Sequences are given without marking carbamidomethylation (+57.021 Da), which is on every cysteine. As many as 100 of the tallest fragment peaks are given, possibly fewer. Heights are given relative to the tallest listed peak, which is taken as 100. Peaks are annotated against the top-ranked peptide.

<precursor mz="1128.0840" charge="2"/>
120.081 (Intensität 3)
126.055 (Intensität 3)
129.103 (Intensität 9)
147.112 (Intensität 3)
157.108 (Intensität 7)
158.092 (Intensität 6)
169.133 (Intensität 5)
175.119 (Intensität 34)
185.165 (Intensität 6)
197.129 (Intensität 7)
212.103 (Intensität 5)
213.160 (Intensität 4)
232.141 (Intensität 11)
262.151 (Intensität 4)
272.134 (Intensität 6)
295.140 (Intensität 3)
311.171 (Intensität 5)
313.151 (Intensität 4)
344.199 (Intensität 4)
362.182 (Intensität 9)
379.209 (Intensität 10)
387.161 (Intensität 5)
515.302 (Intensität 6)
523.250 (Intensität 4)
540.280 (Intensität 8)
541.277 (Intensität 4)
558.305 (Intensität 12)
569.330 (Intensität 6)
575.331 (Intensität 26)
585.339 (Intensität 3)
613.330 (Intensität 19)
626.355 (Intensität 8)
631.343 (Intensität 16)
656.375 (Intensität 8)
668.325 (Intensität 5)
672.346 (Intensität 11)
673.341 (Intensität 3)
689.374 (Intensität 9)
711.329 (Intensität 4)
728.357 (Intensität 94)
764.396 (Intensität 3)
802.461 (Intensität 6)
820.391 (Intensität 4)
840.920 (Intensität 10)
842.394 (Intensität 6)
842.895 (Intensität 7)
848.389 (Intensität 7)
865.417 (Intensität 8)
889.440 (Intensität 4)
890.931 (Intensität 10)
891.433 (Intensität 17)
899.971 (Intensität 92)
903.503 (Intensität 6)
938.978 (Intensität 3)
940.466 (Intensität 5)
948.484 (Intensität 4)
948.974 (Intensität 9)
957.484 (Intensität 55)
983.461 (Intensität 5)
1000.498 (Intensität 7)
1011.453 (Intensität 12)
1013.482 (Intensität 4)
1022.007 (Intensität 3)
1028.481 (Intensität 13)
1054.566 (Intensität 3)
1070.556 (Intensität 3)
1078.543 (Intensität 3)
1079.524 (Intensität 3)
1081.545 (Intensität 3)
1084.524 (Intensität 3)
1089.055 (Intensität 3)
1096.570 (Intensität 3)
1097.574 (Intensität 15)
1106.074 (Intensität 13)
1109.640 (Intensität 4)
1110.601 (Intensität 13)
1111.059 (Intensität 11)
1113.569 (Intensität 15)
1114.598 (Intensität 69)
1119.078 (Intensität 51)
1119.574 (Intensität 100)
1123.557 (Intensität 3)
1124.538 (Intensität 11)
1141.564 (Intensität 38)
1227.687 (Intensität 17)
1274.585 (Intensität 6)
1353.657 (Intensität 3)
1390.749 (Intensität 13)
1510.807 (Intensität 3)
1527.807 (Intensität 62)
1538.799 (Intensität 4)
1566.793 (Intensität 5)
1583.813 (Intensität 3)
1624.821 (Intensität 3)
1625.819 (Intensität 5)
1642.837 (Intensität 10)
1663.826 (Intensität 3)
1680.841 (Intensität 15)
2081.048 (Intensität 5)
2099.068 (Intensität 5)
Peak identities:
y1 175.119
y2 232.141
y3 379.209
y5 575.331
y6 689.374
y7 802.461
y8 903.503
y10 1114.598
y11 1227.687
y12 1390.749
y13 1527.807
y14 1642.837
y15²⁺ 899.971
y16²⁺ 957.484
y17²⁺ 1022.007
y18²⁺ 1078.543
b2 213.160
b5 613.330
b6 728.357
b7 865.417
b8 1028.481
b9 1141.564
b13 1566.793
b14 1680.841
b14²⁺ 840.920
b15²⁺ 889.440
b16²⁺ 938.978
b18 2081.048
y1-H2O 157.108
y1-NH3 158.092
y3-NH3 362.182
y5-NH3 558.305
y6-NH3 672.346
y10-NH3 1097.574
y14-H2O 1624.821
y14-NH3 1625.819
y16-H2O²⁺ 948.484
y16-NH3²⁺ 948.974
b6-NH3 711.329
b7-NH3 848.389
b8-NH3 1011.453
b9-H2O 1123.557
b9-NH3 1124.538
b11-NH3²⁺ 668.325
a2 185.165
a5 585.339
a9 1113.569
a13 1538.799
p-H2O²⁺ 1119.078
p-NH3²⁺ 1119.574
internal PV-CO 169.133
internal PV 197.129
internal PN 212.103
internal DR 272.134
internal PNT-H2O 295.140
internal NPV 311.171
internal PNT 313.151
internal PVF 344.199
internal DRD 387.161
internal PNTLN 540.280
immonium F 120.081
Best candidate: VIEDRDHYIPNTLNPVFGR - 0.99
Elemental formula: C101H155N29O30
Theoretical neutral mass: 2254.1495 Da
Precursor mass error: +1.8 ppm
Explained intensity: 82%
Bonds covered: 17 of 18
From protein: Myoferlin (MYOF, Q9NZM1)
Location: 1586-1604
Organism: Homo sapiens
Measured neutral mass: 2254.153 Da
Residues whose order the peaks leave open: P10-N11

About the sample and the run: The material is from Homo sapiens. Enzymatic digestion was performed using trypsin. Recorded with HCD fragmentation (instrument: Q Exactive Plus).